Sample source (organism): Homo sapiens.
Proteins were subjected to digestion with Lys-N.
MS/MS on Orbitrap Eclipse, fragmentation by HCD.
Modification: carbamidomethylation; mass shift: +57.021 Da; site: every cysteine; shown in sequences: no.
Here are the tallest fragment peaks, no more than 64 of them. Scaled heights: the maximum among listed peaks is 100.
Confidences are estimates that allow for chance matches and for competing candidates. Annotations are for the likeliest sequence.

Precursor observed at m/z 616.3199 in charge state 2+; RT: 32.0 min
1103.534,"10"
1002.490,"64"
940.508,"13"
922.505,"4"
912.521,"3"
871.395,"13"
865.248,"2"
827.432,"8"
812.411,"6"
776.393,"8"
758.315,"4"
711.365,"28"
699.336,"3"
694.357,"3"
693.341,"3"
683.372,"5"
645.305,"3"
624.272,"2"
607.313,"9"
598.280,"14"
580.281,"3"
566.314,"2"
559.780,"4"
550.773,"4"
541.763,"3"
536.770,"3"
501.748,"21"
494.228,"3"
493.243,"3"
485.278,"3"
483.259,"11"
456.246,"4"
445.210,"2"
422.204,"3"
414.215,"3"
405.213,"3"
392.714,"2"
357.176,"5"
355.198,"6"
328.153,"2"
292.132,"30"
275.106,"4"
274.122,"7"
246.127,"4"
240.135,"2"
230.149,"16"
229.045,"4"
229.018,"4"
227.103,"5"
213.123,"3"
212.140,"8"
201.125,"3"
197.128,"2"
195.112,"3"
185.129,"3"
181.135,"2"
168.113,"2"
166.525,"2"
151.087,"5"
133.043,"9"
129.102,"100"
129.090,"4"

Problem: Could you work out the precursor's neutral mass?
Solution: 1230.625 Da, where the mass equals 2 times (m/z − 1.00728).

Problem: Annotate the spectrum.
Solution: 1002.49 y8; 292.13 y2; 711.37 internal PEKQDI; 501.75 y8++; 230.15 b2; 598.28 internal PEKQD; 940.51 b8; 1103.53 y9; 607.31 parent-H2O++; 133.04 imm C(cam); 827.43 b7; 776.39 y6; 212.14 b2-H2O; 274.12 y2-H2O; 355.20 internal PEK; 227.10 internal PE; 357.18 internal QDI; 922.51 b8-H2O; 456.25 b4; 550.77 b9++; 405.21 y3; 414.22 b7++; 541.76 b9-H2O++; 213.12 b2-NH3

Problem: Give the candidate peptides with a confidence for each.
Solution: KTPEKQDICL
Reliability: very strong